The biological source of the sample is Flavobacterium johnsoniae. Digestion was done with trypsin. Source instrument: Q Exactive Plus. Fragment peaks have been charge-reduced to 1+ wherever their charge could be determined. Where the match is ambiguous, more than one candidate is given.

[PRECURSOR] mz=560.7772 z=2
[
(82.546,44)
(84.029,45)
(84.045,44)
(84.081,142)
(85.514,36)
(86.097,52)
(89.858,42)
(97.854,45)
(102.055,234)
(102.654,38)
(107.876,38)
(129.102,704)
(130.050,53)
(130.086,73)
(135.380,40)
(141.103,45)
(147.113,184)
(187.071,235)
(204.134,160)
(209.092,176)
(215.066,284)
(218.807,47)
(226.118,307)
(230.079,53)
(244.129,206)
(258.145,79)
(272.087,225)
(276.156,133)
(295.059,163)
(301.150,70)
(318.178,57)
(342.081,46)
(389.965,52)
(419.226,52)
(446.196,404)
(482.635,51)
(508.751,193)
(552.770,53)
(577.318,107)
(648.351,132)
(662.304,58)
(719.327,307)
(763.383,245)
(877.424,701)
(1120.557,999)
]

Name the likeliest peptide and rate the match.
DKNDATSLEK - almost certain

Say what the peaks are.
129.102: y1-H2O
877.424: y8
226.118: b2-H2O
763.383: y7
102.055: imm. E
244.129: b2
147.113: y1
84.081: imm. K-NH3
276.156: y2
648.351: y6
577.318: y5
258.145: y2-H2O
130.086: y1-NH3
86.097: imm. L/I
84.045: imm. E-H2O

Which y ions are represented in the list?
y1, y2, y5, y6, y7 and y8.

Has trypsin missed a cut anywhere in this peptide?
1, C-terminal to K2.

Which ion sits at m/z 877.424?
m/z 877.424 corresponds to y8, i.e. the last 8 residues (NDATSLEK), charge 1+.